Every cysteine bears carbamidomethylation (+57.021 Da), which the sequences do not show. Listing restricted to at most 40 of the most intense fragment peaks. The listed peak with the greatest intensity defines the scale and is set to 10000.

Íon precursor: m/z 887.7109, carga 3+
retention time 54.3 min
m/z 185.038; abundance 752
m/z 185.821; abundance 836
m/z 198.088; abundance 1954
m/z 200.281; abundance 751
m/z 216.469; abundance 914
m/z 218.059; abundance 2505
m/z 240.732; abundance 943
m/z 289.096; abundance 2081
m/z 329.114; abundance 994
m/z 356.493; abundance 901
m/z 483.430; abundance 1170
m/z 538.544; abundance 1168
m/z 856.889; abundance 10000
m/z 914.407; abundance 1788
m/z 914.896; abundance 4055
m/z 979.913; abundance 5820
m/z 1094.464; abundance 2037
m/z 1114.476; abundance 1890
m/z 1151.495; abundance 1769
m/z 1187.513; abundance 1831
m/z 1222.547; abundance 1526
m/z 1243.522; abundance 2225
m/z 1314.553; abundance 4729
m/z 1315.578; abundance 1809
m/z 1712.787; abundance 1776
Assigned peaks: [(856.89, "y16(2+)"), (979.91, "y18(2+)"), (1314.55, "y12"), (218.06, "b2"), (1243.52, "y11"), (289.10, "b3"), (1114.48, "y10"), (914.41, "y17(2+)"), (1712.79, "y16"), (1151.50, "y21(2+)"), (1222.55, "y23(2+)")]
Top hit: GCAADDIMDPTSLAETQEDHN[Deamidated]GGQK
Estimated probability: 0.70
Lower-ranked matches: GCAADDIMDPTSLAETQEDHNGGQ[Deamidated]K (0.10); GCAADDIMDPTSLAETQ[Deamidated]EDHNGGQK (0.10)
Same sequence; the site is what is uncertain.
Protein match: Integrin beta-2 (ITGB2, P05107)
Protein positions: 72-96
Protein's organism: Homo sapiens
Precursor neutral mass: 2660.111 Da

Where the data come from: The biological source of the sample is Homo sapiens. Sample details: material: exosomes (extracellular vesicles) from AML blasts; clinical group: acute myeloid leukemia; method: LC-MS/MS, Q Exactive. Proteolysis was carried out with trypsin. Fragmentation: HCD.